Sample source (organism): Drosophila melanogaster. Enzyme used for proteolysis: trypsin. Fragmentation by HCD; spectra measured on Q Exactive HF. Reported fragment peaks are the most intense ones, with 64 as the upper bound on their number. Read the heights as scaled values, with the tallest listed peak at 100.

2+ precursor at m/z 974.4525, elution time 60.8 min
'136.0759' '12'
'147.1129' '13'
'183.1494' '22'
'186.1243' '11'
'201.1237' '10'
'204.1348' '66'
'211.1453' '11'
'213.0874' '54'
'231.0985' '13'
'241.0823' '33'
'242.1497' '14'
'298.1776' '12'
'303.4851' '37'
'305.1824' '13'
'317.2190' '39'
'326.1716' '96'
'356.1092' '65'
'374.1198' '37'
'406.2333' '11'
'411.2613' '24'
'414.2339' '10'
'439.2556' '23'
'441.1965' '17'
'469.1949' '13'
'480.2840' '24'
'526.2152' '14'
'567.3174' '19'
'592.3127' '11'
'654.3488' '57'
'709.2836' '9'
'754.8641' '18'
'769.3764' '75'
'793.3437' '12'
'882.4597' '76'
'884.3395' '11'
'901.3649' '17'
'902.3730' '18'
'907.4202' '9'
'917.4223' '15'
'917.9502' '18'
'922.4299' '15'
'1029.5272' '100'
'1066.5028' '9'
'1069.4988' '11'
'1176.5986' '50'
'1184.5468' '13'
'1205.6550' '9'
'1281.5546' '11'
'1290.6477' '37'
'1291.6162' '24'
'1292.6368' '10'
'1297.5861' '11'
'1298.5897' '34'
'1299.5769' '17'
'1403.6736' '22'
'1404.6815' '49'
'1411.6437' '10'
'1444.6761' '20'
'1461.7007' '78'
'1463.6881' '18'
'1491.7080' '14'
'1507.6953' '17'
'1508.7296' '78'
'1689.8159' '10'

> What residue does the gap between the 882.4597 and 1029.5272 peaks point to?
The difference is 147.0675, which corresponds to phenylalanine (F), residue mass 147.0684.

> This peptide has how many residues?
It contains 17 residues.

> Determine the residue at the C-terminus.
Lysine, K.

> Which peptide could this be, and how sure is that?
1) EEDLGNNFFLDSSYLGK, almost certain

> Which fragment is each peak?
136.0759: imm Y, 147.1129: y1, 186.1243: y2-H2O, 204.1348: y2, 231.0985: a2, 241.0823: b2-H2O, 317.2190: y3, 356.1092: b3-H2O, 374.1198: b3, 469.1949: b4-H2O, 480.2840: y4, 526.2152: b5-H2O, 567.3174: y5, 654.3488: y6, 769.3764: y7, 882.4597: y8, 901.3649: b8-H2O, 902.3730: b8-H2O isotope, 1029.5272: y9, 1176.5986: y10, 1290.6477: y11, 1404.6815: y12, 1444.6761: y13-NH3, 1461.7007: y13, 1689.8159: y15
Probably co-isolated: IPDLPINNFTNDWTTGK/2 at m/z 973.49, with 211.1453: b2, 305.1824: y3, 326.1716: b3, 406.2333: y4, 439.2556: b4, 592.3127: y5, 922.4299: y8, 1069.4988: y9, 1297.5861: y11